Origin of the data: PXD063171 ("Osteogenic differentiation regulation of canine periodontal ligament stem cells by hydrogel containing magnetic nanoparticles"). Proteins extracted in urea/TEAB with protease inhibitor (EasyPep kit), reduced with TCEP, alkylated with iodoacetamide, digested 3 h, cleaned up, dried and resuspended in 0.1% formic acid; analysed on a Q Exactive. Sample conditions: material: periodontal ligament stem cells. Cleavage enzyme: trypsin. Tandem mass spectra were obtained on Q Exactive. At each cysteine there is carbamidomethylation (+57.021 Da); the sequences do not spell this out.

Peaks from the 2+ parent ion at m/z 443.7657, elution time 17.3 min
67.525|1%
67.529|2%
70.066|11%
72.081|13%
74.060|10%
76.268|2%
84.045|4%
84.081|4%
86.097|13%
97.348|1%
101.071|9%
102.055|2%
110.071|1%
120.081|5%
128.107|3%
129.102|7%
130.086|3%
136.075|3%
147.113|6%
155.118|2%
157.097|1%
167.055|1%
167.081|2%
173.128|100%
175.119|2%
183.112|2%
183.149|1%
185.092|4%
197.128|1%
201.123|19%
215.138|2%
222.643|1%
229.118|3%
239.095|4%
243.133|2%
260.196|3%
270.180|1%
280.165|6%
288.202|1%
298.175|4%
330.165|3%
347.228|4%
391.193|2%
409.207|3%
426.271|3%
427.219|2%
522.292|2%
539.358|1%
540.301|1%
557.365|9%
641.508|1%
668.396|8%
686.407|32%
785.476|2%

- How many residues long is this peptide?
  Residue count: 8.

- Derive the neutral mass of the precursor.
  Neutral mass = 2 × (m/z − 1.00728) = 885.517 Da.

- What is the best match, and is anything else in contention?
  TVELPSLK [very strong, 99%]

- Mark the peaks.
  a2 (173.128); y6 (686.407); b2 (201.123); imm(L/I) (86.097); imm(V) (72.081); imm(P) (70.066); a1 (74.060); y5 (557.365); y6-H2O (668.396); y1-H2O (129.102); y1 (147.113); int. LPS-H2O (280.165); int. PS (185.092); y3 (347.228); imm(E-H2O) (84.045); int. LPS (298.175); imm(K-NH3) (84.081); y2 (260.196); y4-H2O (426.271); b3 (330.165); y1-NH3 (130.086); int. VE (229.118); int. EL (243.133); y7 (785.476); int. PS-H2O (167.081); int. ELPS (427.219); imm(E) (102.055); int. EL-CO (215.138); b2-H2O (183.112); b5-H2O (522.292); y5-H2O (539.358); int. PS-CO (157.097); y4++ (222.643); b5 (540.301); y5-H2O++ (270.180)